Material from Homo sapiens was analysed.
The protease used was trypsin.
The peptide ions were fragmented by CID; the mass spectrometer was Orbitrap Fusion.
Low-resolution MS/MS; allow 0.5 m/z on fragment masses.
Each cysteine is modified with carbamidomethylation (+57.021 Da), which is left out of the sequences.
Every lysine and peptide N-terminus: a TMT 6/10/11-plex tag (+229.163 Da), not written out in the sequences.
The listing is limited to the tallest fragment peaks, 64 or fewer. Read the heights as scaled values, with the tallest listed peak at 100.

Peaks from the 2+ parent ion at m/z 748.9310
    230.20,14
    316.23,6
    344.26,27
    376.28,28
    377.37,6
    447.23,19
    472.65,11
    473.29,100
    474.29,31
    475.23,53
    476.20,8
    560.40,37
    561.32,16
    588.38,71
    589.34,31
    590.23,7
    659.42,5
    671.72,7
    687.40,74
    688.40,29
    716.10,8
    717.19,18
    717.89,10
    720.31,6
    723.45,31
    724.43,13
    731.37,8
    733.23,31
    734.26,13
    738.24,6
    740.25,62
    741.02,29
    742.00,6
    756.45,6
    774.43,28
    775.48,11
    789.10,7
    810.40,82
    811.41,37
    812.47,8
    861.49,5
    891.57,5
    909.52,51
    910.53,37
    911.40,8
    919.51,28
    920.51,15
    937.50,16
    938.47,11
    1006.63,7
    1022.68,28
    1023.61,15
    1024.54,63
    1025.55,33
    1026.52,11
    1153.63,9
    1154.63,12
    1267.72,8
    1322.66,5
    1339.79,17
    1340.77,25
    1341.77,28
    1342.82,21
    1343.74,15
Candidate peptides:
1) LMNTTFSPK, near certain
Molecular formula: C62[13C]8H115N13[15N]2O18S
Theoretical neutral mass: 1495.8474 Da
Backbone bonds with an ion: 6 of 8
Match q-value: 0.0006
Protein's organism: Homo sapiens
Precursor neutral mass: 1495.847 Da
Order not fixed by the main ion series: T4-F6
Matched peaks:
| m/z | ion |
|---|---|
| 376.28 | y1 |
| 377.37 | y1 13C |
| 473.29 | y2 |
| 560.40 | y3 or a3 |
| 588.38 | b3 |
| 589.34 | b3 13C |
| 740.25 | prec-H2O 2+ |
| 891.57 | y6-H2O |
| 909.52 | y6 |
| 910.53 | y6 13C |
| 919.51 | b6-H2O |
| 937.50 | b6 |
| 938.47 | b6 13C |
| 1023.61 | y7 |
| 1024.54 | b7 |
| 1025.55 | b7 13C |
| 1154.63 | y8 |